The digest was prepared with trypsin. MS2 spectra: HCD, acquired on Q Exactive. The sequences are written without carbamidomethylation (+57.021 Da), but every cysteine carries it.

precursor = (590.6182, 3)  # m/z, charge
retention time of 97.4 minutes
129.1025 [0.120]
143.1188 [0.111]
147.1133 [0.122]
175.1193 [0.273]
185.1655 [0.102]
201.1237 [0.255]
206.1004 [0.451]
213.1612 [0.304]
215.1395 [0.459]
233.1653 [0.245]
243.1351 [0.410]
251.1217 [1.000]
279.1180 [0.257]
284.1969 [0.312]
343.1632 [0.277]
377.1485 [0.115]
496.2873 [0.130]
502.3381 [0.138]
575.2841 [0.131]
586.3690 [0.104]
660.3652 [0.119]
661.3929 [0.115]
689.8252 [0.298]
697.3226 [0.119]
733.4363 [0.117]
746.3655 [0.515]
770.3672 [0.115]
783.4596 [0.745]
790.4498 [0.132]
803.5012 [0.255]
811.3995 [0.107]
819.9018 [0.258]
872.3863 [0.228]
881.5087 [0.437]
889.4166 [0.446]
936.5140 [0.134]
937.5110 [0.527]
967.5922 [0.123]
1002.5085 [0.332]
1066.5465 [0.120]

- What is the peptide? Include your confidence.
  MFLNDFLNDQNRDK
Certainty: confident, 99%

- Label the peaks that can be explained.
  [(129.1025, "y1-18"), (147.1133, "y1"), (251.1217, "a2"), (279.1180, "b2"), (343.1632, "internal LND"), (377.1485, "internal NDF"), (575.2841, "y9^2"), (689.8252, "y11^2"), (746.3655, "y12^2"), (819.9018, "y13^2"), (872.3863, "y7-17"), (889.4166, "y7"), (1002.5085, "y8")]

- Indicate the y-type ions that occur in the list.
  y1, y7, y8, y9, y11, y12 and y13.